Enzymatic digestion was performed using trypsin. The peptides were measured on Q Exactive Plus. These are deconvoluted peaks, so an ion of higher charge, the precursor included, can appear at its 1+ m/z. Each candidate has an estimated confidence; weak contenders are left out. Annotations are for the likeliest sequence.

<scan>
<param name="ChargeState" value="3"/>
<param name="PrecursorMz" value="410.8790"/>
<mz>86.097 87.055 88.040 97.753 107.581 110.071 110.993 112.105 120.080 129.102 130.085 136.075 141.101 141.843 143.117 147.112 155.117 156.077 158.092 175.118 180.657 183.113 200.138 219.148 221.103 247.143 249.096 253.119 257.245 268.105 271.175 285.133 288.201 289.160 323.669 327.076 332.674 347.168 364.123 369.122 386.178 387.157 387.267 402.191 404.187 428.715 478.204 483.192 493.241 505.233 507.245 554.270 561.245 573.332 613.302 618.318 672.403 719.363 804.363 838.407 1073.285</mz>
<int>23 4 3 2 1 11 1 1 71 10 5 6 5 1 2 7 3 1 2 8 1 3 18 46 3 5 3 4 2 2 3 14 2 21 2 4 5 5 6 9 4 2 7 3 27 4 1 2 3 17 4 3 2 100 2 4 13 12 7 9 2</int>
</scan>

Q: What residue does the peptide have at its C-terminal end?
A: Arginine [R].

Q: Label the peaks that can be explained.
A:
y1 +R 175.118
y3 +GG 289.160
y4 +N[+0.9840] 404.187
y5 +T 505.233
y5^2 253.119
y6 +I 618.318
y7 +T 719.363
y8^2 +H 428.715
b5 613.302
y1-17 158.092
y4-18 386.178
y4-17 387.157
y8-18 838.407
y9-18^2 493.241
a1 87.055
a2 200.138
internal FH 285.133
imm L/I 86.097
imm H 110.071
imm F 120.080

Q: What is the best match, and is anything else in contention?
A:
#1 NLFHTITN[+0.9840]GGR | very strong, 99%

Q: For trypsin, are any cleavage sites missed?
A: No, none.

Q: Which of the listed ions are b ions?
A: b5.

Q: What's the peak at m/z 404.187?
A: The peak at m/z 404.187 is y4: the last 4 residues (NGGR), charge 1+.